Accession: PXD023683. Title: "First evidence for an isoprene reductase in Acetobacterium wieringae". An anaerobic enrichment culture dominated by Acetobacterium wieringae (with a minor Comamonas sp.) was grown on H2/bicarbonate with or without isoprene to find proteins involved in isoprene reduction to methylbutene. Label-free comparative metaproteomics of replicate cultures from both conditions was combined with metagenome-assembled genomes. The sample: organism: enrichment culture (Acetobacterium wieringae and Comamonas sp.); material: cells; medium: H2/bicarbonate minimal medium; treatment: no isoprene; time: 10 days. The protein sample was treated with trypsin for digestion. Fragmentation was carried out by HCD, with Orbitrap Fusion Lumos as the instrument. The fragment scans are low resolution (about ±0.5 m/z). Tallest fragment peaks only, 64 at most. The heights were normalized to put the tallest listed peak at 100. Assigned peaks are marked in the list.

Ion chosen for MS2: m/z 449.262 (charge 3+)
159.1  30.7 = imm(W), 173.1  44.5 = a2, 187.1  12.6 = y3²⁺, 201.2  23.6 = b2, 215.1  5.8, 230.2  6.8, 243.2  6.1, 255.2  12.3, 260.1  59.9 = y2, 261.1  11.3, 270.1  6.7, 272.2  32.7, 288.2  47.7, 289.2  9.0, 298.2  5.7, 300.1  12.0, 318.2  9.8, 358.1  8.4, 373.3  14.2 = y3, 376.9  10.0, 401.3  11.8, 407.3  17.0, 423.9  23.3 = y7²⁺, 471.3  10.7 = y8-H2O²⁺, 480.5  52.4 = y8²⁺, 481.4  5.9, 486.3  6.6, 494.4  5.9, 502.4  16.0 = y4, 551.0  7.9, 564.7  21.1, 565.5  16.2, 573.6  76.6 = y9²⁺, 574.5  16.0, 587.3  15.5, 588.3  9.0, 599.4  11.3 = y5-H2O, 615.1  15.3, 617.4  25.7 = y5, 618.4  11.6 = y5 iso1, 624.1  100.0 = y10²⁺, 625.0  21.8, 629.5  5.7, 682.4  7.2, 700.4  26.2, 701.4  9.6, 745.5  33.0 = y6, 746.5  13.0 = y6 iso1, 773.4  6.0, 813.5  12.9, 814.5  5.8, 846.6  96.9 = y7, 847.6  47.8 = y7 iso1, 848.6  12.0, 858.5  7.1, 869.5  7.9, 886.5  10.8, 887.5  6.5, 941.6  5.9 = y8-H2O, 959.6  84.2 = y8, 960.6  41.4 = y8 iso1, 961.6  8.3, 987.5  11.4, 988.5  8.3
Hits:
1) VTWLTKDELIK (secure)
Chemical formula: C63H104N14O18
Calculated mass: 1344.7653 Da
Explained intensity: 63%
Backbone bonds with an ion: 9 of 10
Neutral mass: 1344.764 Da
Residues whose order the peaks leave open: I10-K11